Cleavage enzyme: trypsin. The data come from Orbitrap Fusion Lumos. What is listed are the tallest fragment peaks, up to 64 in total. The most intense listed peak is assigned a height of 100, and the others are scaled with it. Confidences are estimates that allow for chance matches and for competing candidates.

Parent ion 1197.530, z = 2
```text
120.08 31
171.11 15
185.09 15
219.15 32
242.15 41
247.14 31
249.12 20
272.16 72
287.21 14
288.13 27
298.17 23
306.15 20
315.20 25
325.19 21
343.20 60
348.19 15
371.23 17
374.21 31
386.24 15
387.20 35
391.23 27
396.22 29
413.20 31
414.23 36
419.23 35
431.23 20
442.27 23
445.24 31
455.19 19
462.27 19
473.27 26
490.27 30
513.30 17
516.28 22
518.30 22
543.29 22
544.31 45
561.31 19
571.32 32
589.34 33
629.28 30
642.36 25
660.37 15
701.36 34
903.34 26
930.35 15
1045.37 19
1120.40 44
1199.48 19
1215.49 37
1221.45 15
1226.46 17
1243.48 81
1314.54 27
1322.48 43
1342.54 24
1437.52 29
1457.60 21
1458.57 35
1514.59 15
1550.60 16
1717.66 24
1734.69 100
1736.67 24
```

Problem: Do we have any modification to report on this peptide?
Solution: Yes. To report: carbamidomethylation on C15 and carbamidomethylation on C16.

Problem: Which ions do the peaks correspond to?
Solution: 120.08 Imm-F, 219.15 a_2, 242.15 int(GLA), 247.14 b_2, 272.16 int(TGL), 288.13 int(FTG-H2O), 298.17 int(PSL), 306.15 int(FTG), 343.20 int(TGLA), 348.19 b_3, 387.20 b_4-H2O, 413.20 int(PSLD), 419.23 int(FTGL), 518.30 b_5, 571.32 b_6-H2O, 589.34 b_6, 629.28 y_6, 642.36 b_7-H2O, 660.37 b_7, 903.34 y_8, 1045.37 y_9-H2O, 1120.40 y_10, 1221.45 y_11, 1322.48 y_12, 1437.52 y_13, 1550.60 y_14, 1717.66 y_16-NH3, 1734.69 y_16

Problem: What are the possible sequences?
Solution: VFTGLAAPSLDTTGC(cam)C(cam)NHVDGMA (prob. 0.99)

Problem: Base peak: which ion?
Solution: m/z: 1734.69 | Ion: y_16 | Description: the last 16 residues (PSLDTTGCCNHVDGMA), charge 1+

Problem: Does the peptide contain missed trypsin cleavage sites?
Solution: None.

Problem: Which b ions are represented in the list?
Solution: b2, b3, b5, b6 and b7.

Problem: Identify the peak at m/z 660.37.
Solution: The peak at m/z 660.37 belongs to b_7, i.e. the first 7 residues (VFTGLAA), charge 1+.